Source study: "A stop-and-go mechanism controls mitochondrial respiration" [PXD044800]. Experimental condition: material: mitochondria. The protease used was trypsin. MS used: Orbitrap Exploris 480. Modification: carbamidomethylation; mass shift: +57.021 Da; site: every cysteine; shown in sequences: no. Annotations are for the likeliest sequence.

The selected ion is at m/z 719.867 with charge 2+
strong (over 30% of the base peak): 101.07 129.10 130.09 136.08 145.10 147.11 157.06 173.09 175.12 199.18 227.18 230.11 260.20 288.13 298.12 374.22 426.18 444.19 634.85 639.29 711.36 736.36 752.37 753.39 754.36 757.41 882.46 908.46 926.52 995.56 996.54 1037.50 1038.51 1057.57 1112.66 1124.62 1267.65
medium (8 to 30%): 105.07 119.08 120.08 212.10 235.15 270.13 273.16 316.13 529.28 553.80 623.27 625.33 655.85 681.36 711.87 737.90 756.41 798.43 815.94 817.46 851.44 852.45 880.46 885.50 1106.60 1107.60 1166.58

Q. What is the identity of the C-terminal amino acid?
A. Lysine (K)

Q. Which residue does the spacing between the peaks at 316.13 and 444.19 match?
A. Between the peaks lies a gap of 128.06, matching glutamine (Q), for which the residue mass is 128.06.

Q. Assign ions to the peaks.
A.
  147.11 y1+ +K
  260.20 y2+ +L
  754.36 y6+
  882.46 y7+ +K
  995.56 y8+ +L
  316.13 b2+ +EW
  444.19 b3+ +Q
  129.10 y1-H2O+
  130.09 y1-NH3+
  736.36 y6-H2O+
  298.12 b2-H2O+
  426.18 b3-H2O+
  288.13 a2+
  711.36 precursor-NH3++
  101.07 imm Q
  136.08 imm Y

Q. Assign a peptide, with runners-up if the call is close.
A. EWQLKSDEYLK
Estimated confidence: almost certain
Other possibilities: none close